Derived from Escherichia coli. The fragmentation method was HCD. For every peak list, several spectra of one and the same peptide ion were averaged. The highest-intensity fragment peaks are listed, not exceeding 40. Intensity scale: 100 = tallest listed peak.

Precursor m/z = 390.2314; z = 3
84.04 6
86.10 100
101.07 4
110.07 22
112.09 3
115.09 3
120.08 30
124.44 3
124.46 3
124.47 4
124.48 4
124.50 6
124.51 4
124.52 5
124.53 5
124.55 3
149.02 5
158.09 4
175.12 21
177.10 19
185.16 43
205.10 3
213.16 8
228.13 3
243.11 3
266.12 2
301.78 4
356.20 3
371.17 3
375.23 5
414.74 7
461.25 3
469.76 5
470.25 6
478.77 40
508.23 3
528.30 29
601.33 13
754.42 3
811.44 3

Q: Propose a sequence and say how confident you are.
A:
#1 IVQARPETVR (0.99)

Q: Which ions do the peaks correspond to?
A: imm E-H2O (84.04); imm L/I (86.10); imm Q (101.07); imm R-NH3 (112.09); y1-NH3 (158.09); y1 (175.12); a2 (185.16); b2 (213.16); VQ internal (228.13); QAR internal (356.20); y3 (375.23); y7^2 (414.74); y8-H2O^2 (469.76); y8-NH3^2 (470.25); y8^2 (478.77); y9^2 (528.30); y5 (601.33); y7-NH3 (811.44)

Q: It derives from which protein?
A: Phosphoenolpyruvate synthase (ppsA, P23538), residues 332 to 341.

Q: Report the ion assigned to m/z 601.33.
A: It is y5 at m/z 601.33: the last 5 residues (PETVR), charge 1+.